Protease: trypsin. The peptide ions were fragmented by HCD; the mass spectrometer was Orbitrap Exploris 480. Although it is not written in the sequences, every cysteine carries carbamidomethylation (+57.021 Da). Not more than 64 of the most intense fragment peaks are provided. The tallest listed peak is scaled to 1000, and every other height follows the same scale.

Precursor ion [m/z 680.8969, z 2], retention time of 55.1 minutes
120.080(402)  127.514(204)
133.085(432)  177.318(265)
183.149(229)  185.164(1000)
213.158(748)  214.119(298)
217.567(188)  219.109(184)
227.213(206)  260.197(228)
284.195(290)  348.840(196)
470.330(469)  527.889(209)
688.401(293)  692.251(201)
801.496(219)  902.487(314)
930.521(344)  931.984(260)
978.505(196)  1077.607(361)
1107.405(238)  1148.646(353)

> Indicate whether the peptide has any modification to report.
Yes, specifically oxidation on M8.

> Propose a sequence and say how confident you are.
LVAFEIAM[Oxidation]PIIK
Chance of being right: 0.99

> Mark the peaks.
120.080 [imm. F], 185.164 [a2], 213.158 [b2], 219.109 [internal-AF], 260.197 [y2], 284.195 [b3], 470.330 [y4], 688.401 [y6], 801.496 [y7], 930.521 [y8], 1077.607 [y9], 1148.646 [y10]

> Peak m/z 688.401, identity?
Assignment for m/z 688.401: y6, i.e. the last 6 residues (AMPIIK), charge 1+.

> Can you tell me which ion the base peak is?
m/z 185.164 is a2: the first 2 residues (LV), charge 1+, minus CO.

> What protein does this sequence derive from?
Tr-type G domain-containing protein (hbs-1, P90922), residues 509 to 520.